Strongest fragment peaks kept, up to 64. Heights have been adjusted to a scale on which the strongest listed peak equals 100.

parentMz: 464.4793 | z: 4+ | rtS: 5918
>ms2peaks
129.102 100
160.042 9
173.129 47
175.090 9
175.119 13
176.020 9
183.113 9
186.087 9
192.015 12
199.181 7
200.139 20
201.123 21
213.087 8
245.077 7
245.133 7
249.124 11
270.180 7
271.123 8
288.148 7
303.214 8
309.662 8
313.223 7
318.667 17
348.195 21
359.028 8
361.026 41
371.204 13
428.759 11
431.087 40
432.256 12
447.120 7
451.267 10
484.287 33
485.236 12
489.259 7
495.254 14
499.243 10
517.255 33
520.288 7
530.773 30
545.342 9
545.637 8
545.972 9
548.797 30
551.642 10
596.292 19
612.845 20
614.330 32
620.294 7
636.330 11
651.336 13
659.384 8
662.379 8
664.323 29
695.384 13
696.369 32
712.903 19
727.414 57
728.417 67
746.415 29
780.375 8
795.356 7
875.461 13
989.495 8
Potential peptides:
1) MRQTFMANESNIERK 99%
Modifications: none; Explained intensity: 32%; Backbone bonds with an ion: 11 of 14; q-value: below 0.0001
Peak identities:
m/z 129.10: y(1)-H2O
m/z 517.26: b(4)
m/z 530.77: y(9)^2
m/z 746.42: y(6)
m/z 664.32: b(5)
m/z 596.29: y(10)^2
m/z 495.25: y(8)^2
m/z 875.46: y(7)
m/z 432.26: y(3)
m/z 636.33: a(5)
m/z 499.24: b(4)-H2O
m/z 545.34: y(4)
m/z 303.21: y(2)
m/z 271.12: b(2)-NH3
m/z 659.38: y(5)
m/z 989.50: y(8)
m/z 795.36: b(6)
m/z 489.26: a(4)
m/z 288.15: b(2)

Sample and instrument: Sample source (organism): Staphylococcus aureus. Sample details: material: cytoplasmic proteins; method: label-free nanoLC-MS/MS. Proteins were proteolysed with trypsin.